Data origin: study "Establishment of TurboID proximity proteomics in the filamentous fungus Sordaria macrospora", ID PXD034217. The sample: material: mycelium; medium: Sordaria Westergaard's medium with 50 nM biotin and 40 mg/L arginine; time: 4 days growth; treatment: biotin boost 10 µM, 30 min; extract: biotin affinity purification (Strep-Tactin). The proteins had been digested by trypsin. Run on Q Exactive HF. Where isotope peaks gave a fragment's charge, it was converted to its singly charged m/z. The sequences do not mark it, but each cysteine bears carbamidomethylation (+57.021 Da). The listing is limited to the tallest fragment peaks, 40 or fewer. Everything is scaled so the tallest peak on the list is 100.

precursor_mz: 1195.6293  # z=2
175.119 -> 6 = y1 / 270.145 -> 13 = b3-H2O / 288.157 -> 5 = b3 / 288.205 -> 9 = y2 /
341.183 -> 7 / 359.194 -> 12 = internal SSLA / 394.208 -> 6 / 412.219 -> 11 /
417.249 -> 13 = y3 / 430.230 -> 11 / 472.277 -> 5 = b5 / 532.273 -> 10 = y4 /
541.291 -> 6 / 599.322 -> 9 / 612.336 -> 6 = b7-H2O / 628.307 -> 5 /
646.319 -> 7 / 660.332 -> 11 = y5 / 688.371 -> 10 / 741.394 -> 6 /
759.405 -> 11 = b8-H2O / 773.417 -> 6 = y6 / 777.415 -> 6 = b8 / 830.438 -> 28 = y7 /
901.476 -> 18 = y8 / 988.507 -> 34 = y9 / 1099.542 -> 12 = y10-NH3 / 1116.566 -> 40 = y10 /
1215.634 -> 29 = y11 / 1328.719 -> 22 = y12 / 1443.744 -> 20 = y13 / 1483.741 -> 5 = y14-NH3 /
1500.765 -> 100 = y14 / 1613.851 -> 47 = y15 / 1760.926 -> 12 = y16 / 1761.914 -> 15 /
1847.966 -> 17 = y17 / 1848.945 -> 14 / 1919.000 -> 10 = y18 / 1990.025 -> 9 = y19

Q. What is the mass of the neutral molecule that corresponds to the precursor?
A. The value is 2389.244 Da, the product of (m/z − 1.00728) and 2.

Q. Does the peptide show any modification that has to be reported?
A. No reportable modification.

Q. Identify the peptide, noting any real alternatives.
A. ISSLAASFIGDLVQSAGLQDELR - confident, 99%